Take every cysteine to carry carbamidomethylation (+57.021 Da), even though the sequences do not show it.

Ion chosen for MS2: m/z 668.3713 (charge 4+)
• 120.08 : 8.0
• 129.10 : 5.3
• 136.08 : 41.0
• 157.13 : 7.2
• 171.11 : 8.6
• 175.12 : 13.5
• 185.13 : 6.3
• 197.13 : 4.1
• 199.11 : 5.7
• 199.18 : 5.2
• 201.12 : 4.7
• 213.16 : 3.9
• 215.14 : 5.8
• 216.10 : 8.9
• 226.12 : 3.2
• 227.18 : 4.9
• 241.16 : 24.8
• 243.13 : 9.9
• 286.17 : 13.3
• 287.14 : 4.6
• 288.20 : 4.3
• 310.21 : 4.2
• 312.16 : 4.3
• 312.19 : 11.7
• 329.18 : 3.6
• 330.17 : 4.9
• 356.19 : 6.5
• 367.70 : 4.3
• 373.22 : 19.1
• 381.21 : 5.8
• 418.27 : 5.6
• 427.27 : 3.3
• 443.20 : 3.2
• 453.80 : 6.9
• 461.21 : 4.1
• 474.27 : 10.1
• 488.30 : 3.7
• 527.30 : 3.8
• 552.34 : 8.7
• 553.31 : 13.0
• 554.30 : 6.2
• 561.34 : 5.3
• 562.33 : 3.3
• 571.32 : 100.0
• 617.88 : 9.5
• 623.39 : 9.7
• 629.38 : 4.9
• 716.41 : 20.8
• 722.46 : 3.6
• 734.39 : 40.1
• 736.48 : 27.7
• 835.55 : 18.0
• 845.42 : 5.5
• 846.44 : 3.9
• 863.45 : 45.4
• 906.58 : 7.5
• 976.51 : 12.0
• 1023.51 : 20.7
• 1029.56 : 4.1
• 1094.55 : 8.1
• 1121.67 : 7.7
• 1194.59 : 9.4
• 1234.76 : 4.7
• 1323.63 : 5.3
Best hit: ALNKPVIVASQLLESMIEYPTPTR (very strong)
Molecular formula: C120H200N30O36S; Error: +3.7 ppm; Explained intensity: 72%; Cleavages seen: 15 of 23; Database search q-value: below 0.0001; Neutral mass: 2669.456 Da; Residues the ladder does not order: A1-L2, N3-V6, S10-Q11, S15-M16, I17-E18, P22-T23
Annotation:
* 136.08 = immonium Y
* 157.13 = a(2)
* 171.11 = internal VA
* 175.12 = y(1)
* 185.13 = b(2)
* 197.13 = internal PV
* 199.11 = internal PT
* 199.18 = internal LL-CO
* 213.16 = internal VI
* 215.14 = internal LE-CO
* 216.10 = internal SQ
* 227.18 = internal LL
* 243.13 = internal LE
* 286.17 = y(5) 2+
* 287.14 = internal ASQ
* 310.21 = internal PVI
* 312.16 = internal LES-H2O
* 329.18 = internal SQL
* 330.17 = internal LES
* 356.19 = y(3)-NH3
* 367.70 = y(6) 2+
* 373.22 = y(3)
* 418.27 = b(8) 2+
* 453.80 = b(9) 2+
* 461.21 = internal LESM
* 474.27 = y(4)
* 488.30 = b(10)-H2O 2+
* 552.34 = b(11)-H2O 2+
* 553.31 = y(5)-H2O
* 561.34 = b(11) 2+
* 571.32 = y(5)
* 617.88 = b(12) 2+
* 623.39 = b(6)
* 734.39 = y(6)
* 736.48 = b(7)
* 835.55 = b(8)
* 845.42 = y(7)-H2O
* 906.58 = b(9)
* 976.51 = y(8)
* 1121.67 = b(11)
* 1194.59 = y(10)
* 1234.76 = b(12)
* 1323.63 = y(11)

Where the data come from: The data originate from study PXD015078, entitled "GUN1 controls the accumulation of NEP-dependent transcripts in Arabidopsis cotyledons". Source organism: Arabidopsis thaliana. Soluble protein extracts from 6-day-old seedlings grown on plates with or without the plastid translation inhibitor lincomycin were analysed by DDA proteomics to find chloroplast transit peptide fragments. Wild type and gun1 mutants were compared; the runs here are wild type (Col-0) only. Soluble proteins from ground 6 DAS seedlings in HEPES buffer, short SDS-PAGE, in-gel trypsin digestion; nanoLC on a 40 cm C18 column, 60 min gradient, Q Exactive HF DDA (top 30). The peptides result from digestion with trypsin.